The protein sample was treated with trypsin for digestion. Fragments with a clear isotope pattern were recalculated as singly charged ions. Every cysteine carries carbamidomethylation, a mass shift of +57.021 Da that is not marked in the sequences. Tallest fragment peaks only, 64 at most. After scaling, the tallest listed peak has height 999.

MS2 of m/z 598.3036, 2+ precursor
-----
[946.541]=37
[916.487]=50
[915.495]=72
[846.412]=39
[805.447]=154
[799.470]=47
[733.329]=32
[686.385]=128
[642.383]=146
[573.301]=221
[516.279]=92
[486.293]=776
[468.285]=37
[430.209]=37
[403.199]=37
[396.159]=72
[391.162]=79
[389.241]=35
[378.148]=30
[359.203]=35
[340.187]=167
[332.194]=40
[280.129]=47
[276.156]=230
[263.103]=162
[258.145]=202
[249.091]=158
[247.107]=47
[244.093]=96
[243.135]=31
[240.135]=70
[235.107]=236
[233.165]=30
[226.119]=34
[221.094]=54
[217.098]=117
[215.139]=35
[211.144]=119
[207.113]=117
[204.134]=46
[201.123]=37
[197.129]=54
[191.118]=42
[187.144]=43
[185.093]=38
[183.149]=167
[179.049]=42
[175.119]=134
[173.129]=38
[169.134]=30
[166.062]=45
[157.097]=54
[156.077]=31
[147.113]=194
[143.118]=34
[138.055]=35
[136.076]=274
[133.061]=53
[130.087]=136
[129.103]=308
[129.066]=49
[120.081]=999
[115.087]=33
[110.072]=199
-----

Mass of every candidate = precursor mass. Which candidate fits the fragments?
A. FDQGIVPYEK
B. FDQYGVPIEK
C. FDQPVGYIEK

B, peptide FDQYGVPIEK.

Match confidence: 99%
Peak annotations: 120.081 = F immonium; 129.103 = y1-H2O; 130.087 = y1-NH3; 136.076 = Y immonium; 147.113 = y1; 157.097 = int. GV; 169.134 = int. VP-CO; 183.149 = int. PI-CO; 197.129 = int. VP; 211.144 = int. PI; 215.139 = int. IE-CO; 221.094 = int. YG; 235.107 = a2; 243.135 = int. IE; 244.093 = int. DQ; 258.145 = y2-H2O; 263.103 = b2; 276.156 = y2; 340.187 = int. PIE; 389.241 = y3; 391.162 = b3; 468.285 = y4-H2O; 486.293 = y4; 642.383 = y6; 805.447 = y7; 915.495 = y8-H2O; 916.487 = y8-NH3